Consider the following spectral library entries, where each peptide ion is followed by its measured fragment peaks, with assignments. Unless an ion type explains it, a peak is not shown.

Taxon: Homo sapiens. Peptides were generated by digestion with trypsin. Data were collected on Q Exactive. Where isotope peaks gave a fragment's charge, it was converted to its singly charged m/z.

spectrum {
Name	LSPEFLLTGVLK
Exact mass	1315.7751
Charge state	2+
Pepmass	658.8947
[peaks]
147.112(5) y1
173.128(7) a2
197.128(1) internal LT-H2O
199.107(17) internal PE-CO
201.123(7) b2
215.138(3) internal LT
227.102(24) internal PE
258.145(1) internal TGV
260.195(5) y2
261.160(1) internal FL
314.133(1) internal SPE
371.227(1) internal LTGV
374.170(11) internal PEF
416.286(5) y4
487.255(4) internal PEFL
517.335(8) y5
549.830(3) y10-H2O 2+
600.337(1) internal PEFLL
630.415(20) y6
743.501(16) y7
890.567(46) y8
1001.599(1) y9-H2O
1019.612(19) y9
1116.663(100) y10
1203.701(3) y11
}
Est. probability: 0.99

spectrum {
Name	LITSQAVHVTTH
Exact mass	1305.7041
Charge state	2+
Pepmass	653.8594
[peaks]
156.076(25) y1
199.180(100) a2
201.122(5) internal VT
216.097(15) internal SQ
227.175(76) b2
257.124(6) y2
358.171(14) y3
457.241(7) y4
594.299(20) y5
597.320(14) y11 2+
693.368(11) y6
764.408(15) y7
979.491(5) y9
1080.539(88) y10
1306.710(62) p
}
Est. probability: 0.99

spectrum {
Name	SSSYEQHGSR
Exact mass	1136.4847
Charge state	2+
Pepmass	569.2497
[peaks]
147.075(5) a2
175.070(4) b2
244.091(9) b3-H2O
319.170(18) y3
438.704(6) y7 2+
456.230(12) y4
473.211(6) y8-H2O 2+
584.287(23) y5
713.324(19) y6
876.395(9) y7
963.428(47) y8
1137.491(100) p
}
Est. probability: 0.99